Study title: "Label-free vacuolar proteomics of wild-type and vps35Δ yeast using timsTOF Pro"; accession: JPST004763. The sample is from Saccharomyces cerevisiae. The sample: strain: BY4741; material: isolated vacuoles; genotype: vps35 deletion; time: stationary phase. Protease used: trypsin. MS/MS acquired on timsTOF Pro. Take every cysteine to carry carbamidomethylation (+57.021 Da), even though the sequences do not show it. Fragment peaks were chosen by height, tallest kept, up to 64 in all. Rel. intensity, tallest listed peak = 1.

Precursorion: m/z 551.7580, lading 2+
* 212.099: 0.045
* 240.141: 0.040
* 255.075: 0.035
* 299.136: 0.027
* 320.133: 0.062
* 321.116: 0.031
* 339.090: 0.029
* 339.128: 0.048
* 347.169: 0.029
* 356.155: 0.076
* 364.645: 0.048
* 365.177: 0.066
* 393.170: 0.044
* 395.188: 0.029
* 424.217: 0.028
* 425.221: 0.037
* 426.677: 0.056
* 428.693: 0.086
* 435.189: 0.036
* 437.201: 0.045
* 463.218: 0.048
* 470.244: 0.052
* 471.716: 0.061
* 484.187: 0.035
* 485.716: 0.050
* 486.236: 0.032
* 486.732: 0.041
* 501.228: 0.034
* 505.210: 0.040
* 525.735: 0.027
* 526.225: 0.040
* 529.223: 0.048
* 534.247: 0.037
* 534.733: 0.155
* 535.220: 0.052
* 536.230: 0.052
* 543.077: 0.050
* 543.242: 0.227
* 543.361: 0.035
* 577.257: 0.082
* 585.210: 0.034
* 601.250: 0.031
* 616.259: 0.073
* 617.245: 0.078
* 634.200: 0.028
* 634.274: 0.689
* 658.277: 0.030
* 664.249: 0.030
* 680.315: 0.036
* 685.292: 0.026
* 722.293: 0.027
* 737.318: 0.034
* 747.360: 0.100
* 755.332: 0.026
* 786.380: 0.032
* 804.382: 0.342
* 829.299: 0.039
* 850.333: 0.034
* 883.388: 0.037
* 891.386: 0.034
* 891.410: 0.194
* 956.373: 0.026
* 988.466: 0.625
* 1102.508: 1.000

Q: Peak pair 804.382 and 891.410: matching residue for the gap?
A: Subtraction gives 87.028, which matches the residue mass of serine (S) (87.032).

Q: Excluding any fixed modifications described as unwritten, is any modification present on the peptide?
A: No reportable modification.

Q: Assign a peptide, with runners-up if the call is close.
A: NPSGIGNDNSK 99%

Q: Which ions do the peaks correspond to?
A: 1102.508 = precursor+, 634.274 = y6+, 988.466 = y10+, 804.382 = y8+, 543.242 = precursor-NH3++, 891.410 = y9+, 747.360 = y7+, 577.257 = y5+, 617.245 = y6-NH3+, 356.155 = b4+, 616.259 = y6-H2O+, 365.177 = y7-H2O++, 339.128 = b4-NH3+, 463.218 = y4+, 212.099 = b2+, 437.201 = y9-H2O++, 737.318 = b8-H2O+, 786.380 = y8-H2O+, 299.136 = b3+, 755.332 = b8+

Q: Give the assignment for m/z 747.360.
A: The ion y7+ accounts for m/z 747.360: the last 7 residues (IGNDNSK), charge 1+.

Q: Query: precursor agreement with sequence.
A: Using the theoretical m/z of 551.7598, one obtains an error of -3.3 ppm.

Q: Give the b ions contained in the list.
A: b2, b3, b4 and b8.

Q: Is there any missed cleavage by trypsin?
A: No missed cleavages.